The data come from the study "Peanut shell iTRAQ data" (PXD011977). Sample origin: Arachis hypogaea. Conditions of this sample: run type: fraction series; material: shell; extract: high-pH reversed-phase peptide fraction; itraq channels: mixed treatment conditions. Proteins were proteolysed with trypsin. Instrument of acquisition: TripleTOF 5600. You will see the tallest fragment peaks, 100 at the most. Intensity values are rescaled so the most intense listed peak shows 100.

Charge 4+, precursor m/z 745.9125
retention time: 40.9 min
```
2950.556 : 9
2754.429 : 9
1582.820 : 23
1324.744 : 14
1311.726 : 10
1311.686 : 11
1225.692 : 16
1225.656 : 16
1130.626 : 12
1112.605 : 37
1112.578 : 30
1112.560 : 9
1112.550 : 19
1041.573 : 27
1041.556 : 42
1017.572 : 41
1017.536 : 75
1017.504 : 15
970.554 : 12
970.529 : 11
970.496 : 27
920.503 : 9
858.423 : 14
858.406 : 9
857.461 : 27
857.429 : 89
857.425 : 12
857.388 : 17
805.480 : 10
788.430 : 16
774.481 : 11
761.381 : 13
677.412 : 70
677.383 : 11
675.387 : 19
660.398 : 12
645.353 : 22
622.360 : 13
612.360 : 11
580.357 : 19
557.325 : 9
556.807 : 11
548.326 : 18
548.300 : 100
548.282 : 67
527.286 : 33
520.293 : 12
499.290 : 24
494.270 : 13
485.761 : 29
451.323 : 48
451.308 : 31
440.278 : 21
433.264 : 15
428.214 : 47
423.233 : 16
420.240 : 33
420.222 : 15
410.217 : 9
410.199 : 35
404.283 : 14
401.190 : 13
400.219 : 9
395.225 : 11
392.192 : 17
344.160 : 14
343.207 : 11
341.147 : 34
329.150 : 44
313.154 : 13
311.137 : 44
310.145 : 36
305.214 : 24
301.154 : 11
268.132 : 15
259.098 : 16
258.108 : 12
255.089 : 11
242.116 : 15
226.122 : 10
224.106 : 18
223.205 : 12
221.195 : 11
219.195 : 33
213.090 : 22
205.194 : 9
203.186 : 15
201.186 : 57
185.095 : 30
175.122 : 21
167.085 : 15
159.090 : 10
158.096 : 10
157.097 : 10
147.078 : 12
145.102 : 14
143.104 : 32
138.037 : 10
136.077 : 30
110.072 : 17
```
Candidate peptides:
#1 [+304.2054]-DQPPDLAALVPSGSVVLPDQPEK[+304.2054] (prob. 0.99)
Precursor mass error: -5.7 ppm; Explained intensity: 38%; Protein match: YbaK/aminoacyl-tRNA synthetase-associated domain-containing protein (Ahy_A07g033654, A0A445C9R6); Protein's organism: Arachis hypogaea; Measured neutral mass: 2979.621 Da
Matched peaks:
ion	m/z
y1	451.32
y2	580.36
y3	677.41
y4	805.48
y5	920.50
y6	1017.54
y7	1130.63
y16²⁺	970.55
b1	420.24
b2	548.30
b3	645.35
b5	857.43
b6	970.53
b7	1041.56
b8	1112.58
b9	1225.66
b10	1324.74
y3-NH3	660.40
y7-H2O	1112.61
y7-H2O²⁺	556.81
y9-NH3	1311.73
a2	520.29
internal PSG	242.12
internal PDQ	341.15
internal PSGSV	428.21
internal PSGSVV	527.29
tag ion	305.21